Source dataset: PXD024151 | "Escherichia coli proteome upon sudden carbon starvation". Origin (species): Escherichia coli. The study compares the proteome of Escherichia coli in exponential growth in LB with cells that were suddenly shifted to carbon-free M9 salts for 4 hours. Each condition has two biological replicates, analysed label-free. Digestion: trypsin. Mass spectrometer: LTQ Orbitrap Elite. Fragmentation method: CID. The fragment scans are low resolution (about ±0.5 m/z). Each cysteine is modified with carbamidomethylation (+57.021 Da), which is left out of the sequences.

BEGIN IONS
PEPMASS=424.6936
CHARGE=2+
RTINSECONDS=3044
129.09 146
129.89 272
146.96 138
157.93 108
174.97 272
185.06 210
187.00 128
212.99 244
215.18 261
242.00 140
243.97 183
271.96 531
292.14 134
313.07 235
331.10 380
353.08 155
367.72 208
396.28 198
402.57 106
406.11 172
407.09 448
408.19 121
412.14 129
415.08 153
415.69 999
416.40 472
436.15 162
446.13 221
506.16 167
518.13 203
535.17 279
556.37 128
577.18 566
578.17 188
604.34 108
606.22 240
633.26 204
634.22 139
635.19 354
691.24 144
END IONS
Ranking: {"[+26.0157]-MNMDGVR": "good"}
Mods: an acetaldehyde adduct on the N-terminus | Calculated mass: 847.3680 Da | Precursor error: +5.4 ppm | Bonds covered: 5 of 6 | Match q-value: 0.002 | Protein: Pyruvate dehydrogenase E1 component (aceE, P0AFG9) | Residues whose order the peaks leave open: G5-V6
Fragment assignments:
ion	m/z
prec-H2O(2+)	415.69
y5	577.18
b2	271.96
prec-NH3(2+)	416.40
y3	331.10
y1	174.97
a1	129.89
y3-H2O	313.07
y4	446.13
b4	518.13
y5 13C	578.17
a2	243.97
y6	691.24
b1	157.93